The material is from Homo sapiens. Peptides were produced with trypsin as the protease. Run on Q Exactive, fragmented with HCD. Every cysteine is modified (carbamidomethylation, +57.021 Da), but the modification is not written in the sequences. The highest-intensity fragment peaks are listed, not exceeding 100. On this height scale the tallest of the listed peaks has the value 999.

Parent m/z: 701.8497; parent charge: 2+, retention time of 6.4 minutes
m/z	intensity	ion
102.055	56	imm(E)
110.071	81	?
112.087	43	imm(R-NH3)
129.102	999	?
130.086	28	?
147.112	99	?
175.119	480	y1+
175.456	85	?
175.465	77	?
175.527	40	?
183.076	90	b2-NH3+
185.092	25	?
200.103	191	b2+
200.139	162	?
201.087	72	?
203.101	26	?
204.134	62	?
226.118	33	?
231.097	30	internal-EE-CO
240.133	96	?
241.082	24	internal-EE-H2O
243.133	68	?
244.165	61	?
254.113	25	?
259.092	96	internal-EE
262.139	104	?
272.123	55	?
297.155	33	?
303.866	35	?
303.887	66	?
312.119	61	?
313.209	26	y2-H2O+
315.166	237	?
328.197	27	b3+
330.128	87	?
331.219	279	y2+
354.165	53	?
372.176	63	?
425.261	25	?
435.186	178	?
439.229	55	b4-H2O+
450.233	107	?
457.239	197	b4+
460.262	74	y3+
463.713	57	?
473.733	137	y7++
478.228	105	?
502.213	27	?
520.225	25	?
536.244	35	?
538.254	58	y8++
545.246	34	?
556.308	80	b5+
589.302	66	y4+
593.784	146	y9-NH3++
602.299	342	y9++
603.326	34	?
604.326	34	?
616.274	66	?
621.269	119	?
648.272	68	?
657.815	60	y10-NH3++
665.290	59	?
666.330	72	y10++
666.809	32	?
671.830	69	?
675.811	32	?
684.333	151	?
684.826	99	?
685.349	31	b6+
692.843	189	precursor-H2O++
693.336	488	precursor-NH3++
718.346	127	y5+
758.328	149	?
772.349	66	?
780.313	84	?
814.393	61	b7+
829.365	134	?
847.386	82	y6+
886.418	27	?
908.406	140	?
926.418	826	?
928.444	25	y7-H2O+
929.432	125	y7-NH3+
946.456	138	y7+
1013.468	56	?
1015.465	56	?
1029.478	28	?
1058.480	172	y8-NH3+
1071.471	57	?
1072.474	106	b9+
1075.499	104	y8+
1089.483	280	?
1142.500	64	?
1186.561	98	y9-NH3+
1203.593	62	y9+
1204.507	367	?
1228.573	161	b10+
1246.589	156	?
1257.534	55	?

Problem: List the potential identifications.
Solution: AQKEVEEEERR
Confidence: 0.99
Likely interfering peptide: AKDYPAHTEEDK, 2+, precursor 702.32. Ions: 147.112 y1+, 200.139 b2+, 262.139 y2+, 315.166 b3+, 478.228 b4+, 520.225 y4+, 621.269 y5+, 758.328 y6+, 829.365 y7+, 926.418 y8+, 1013.468 b9+, 1089.483 y9+, 1204.507 y10+, 1257.534 b11+